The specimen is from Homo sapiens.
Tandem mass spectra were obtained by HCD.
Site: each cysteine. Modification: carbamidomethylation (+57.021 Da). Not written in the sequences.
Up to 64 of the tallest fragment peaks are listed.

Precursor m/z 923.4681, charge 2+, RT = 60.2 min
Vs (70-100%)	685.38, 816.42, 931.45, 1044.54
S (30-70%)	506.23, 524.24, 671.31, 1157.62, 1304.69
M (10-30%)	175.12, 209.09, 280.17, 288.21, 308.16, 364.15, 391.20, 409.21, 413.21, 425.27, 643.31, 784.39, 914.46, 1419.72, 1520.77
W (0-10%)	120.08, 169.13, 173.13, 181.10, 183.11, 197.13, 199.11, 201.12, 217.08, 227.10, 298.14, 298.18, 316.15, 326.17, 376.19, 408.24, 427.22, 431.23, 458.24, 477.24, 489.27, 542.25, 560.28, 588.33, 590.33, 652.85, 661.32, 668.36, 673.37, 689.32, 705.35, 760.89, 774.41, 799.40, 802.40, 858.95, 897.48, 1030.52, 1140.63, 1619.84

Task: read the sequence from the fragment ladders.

The precursor at m/z 923.4681 with charge 2+ has a neutral mass of 1844.922 Da.

y ladder from the C-terminus, baseline water + proton = 19.018:
y1 175.12: +156.10 = R
y2 288.21: +113.09 = L/I
y3 425.27: +137.06 = H
y4 588.33: +163.06 = Y
y5 685.38: +97.05 = P
y6 816.42: +131.04 = M
y7 931.45: +115.03 = D
y8 1044.54: +113.09 = L/I
y9 1157.62: +113.08 = L/I
y10 1304.69: +147.07 = F
y11 1419.72: +115.03 = D
y12 1520.77: +101.05 = T
y13 1619.84: +99.07 = V
MH+ exceeds the last y ion by 226.09, corresponding to possibly E + P

b series, read from the N-terminus, starting from a proton (1.007):
b2 227.10: +226.09 = possibly E + P
b3 326.17: +99.07 = V
b4 427.22: +101.05 = T
b5 542.25: +115.03 = D
b6 689.32: +147.07 = F
b7 802.40: +113.08 = L/I
b9 1030.52: +228.12 = possibly D + L/I, or E + V

These singly charged ions give only part of the sequence: (226.09 Da)VTDFLLDMPYHLR. Each L may be isoleucine.

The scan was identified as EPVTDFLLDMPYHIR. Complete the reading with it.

226.09: EP, 226.095 by calculation
The peptide's calculated mass is 1844.913 Da.

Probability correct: 0.99
Annotated peaks: 120.08 imm F; 169.13 int PV-CO; 173.13 int VT-CO; 175.12 y1; 183.11 int VT-H2O; 197.13 int PV; 199.11 a2; 201.12 int VT; 209.09 b2-H2O; 217.08 int TD; 227.10 b2; 288.21 y2; 298.14 int VTD-H2O; 298.18 a3; 308.16 b3-H2O; 316.15 int VTD; 326.17 b3; 364.15 int TDF; 376.19 int DFL; 408.24 y3-NH3; 409.21 b4-H2O; 413.21 int PVTD; 425.27 y3; 427.22 b4; 477.24 int TDFL; 489.27 int DFLL; 524.24 b5-H2O; 542.25 b5; 560.28 int PVTDF; 588.33 y4; 652.85 y10++; 661.32 a6; 668.36 y5-NH3; 671.31 b6-H2O; 685.38 y5; 689.32 b6; 760.89 y12++; 774.41 a7; 784.39 b7-H2O; 799.40 y6-NH3; 802.40 b7; 816.42 y6; 858.95 y14++; 897.48 b8-H2O; 914.46 precursor-H2O++; 931.45 y7; 1030.52 b9; 1044.54 y8; 1157.62 y9; 1304.69 y10; 1419.72 y11; 1520.77 y12; 1619.84 y13